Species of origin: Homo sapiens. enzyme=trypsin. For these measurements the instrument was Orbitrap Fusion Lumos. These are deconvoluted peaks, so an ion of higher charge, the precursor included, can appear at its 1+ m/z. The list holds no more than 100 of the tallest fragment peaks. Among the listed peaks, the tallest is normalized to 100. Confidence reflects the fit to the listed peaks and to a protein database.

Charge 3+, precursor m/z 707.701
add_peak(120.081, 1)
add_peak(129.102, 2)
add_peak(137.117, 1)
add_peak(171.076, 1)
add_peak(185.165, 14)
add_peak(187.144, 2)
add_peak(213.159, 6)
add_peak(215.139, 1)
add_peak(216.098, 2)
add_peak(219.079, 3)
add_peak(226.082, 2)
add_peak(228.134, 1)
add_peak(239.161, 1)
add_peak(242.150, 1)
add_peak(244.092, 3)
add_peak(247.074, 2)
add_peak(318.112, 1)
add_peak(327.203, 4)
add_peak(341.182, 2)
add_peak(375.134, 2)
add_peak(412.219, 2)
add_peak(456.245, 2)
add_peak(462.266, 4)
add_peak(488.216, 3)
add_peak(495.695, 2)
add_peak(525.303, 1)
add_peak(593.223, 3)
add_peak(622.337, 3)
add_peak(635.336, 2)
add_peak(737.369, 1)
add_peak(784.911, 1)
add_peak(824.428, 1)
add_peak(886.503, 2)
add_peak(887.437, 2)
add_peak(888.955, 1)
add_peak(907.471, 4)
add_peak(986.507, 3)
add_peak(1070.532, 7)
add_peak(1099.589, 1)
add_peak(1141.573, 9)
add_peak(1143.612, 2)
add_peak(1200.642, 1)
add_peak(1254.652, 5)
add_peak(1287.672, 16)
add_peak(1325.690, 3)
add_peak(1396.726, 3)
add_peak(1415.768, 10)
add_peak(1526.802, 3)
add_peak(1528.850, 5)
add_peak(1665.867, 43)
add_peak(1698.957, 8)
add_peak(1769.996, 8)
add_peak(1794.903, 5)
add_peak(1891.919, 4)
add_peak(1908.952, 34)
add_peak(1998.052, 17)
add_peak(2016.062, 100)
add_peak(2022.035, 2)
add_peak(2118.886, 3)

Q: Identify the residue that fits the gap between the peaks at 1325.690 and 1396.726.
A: A residue mass of 71.037, that of alanine (A), matches the observed gap of 71.036.

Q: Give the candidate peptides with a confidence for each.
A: VINEPTAAALAYGLDK[+8.0142]SEDK[+8.0142]
Conf.: 90%

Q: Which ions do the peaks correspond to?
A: 622.337 (y5) | 737.369 (y6) | 907.471 (y8) | 1070.532 (y9) | 1141.573 (y10) | 1254.652 (y11) | 1325.690 (y12) | 1396.726 (y13) | 784.911 (y15++) | 1665.867 (y16) | 1794.903 (y17) | 1908.952 (y18) | 2022.035 (y19) | 213.159 (b2) | 327.203 (b3) | 456.245 (b4) | 137.117 (y1-H2O) | 824.428 (y16-H2O++) | 888.955 (y17-H2O++) | 1891.919 (y18-NH3) | 185.165 (a2) | 216.098 (int(NE-CO)) | 226.082 (int(NE-H2O)) | 228.134 (int(IN)) | 244.092 (int(NE)) | 341.182 (int(PTAA)) | 412.219 (int(PTAAA)) | 525.303 (int(PTAAAL))

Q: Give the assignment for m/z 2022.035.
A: The m/z 2022.035 peak is y19, meaning the last 19 residues (INEPTAAALAYGLDKSEDK), charge 1+.

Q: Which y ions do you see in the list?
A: y5, y6, y8, y9, y10, y11, y12, y13, y15, y16, y17, y18 and y19.

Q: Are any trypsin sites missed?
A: No missed sites.

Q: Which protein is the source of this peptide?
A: Stress-70 protein, mitochondrial (HSPA9, P38646), residues 219 to 238.